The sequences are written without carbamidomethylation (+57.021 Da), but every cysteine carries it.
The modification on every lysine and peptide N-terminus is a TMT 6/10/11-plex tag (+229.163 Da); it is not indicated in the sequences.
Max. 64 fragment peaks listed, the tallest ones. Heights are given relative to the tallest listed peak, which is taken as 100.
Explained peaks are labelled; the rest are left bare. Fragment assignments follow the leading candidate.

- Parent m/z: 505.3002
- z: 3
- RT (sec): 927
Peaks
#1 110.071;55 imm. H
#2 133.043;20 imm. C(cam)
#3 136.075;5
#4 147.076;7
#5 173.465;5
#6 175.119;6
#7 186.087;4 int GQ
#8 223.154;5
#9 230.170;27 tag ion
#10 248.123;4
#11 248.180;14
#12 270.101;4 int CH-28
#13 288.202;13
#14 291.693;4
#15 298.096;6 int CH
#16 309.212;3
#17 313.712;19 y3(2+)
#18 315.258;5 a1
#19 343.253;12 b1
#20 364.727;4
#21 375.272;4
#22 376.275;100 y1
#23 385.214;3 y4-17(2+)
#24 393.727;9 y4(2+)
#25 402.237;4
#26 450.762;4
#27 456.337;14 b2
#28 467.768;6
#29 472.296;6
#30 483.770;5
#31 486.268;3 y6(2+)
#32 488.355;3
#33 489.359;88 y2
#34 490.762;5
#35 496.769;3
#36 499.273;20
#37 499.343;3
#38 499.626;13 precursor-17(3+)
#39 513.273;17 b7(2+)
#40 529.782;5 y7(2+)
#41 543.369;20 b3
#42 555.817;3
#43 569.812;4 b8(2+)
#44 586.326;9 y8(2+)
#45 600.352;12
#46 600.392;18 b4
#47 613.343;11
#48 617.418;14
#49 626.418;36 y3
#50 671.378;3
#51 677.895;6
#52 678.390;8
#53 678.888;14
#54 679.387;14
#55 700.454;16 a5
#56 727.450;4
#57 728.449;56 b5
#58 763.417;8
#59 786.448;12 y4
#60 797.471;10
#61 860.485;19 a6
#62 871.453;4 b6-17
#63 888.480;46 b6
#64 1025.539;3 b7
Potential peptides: {"ILSGQCHIK": 0.99}
Molecular formula: C61[13C]8H118N16[15N]2O17S | Calculated mass: 1512.8852 Da | Error: -4.3 ppm | Cleavages seen: 8 of 8 | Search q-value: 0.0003 | Source protein: E3 ubiquitin-protein ligase RSP5 (RSP5, G0S9J5) | Protein's organism: Chaetomium thermophilum | Precursor neutral mass: 1512.879 Da

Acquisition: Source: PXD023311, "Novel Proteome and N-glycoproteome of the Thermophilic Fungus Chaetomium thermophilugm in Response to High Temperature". This one is from Thermochaetoides thermophila. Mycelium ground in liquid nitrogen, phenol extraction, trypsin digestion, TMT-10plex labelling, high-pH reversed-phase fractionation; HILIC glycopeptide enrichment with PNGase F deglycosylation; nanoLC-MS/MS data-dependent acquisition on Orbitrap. Sample details: strain: CGMCC 3.17990; material: mycelium; medium: CCM medium; time: 3 days growth; temperature: 30, 50 and 55 °C mixed in one TMT set; fraction: 6. Digest: trypsin. The instrument was Q Exactive Plus, and the fragmentation method was HCD.